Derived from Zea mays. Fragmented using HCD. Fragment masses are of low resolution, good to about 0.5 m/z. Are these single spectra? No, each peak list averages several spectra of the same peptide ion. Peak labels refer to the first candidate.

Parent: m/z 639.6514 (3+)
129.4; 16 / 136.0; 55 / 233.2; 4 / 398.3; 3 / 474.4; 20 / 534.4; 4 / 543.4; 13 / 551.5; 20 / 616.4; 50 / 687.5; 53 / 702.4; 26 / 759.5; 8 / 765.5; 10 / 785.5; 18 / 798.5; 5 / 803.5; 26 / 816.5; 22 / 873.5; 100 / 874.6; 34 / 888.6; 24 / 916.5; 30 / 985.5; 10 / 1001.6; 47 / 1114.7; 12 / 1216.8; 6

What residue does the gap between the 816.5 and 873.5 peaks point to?
A residue mass of 57.0, that of glycine (G), matches the observed gap of 57.0.

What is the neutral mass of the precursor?
1915.932 Da, found by subtracting 1.00728 from the m/z and multiplying the difference by 3.

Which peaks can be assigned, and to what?
ion	m/z
y4	474.4
y6 +AA	616.4
y7 +A	687.5
y8 +E	816.5
y9 +G	873.5
y10 +Q	1001.6
y11 +L	1114.7
b6	702.4
b7 +T	803.5
b8 +L	916.5
b10^2+ +QG	551.5
y8-H2O	798.5
b7-H2O	785.5
a8	888.6
y9 M+1	874.6

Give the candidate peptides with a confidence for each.
#1 RGGHYMTLQGEAAALADR | 99%

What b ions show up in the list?
b6, b7, b8 and b10.

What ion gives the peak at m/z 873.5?
The ion at m/z 873.5 is y9, corresponding to the last 9 residues (GEAAALADR), charge 1+.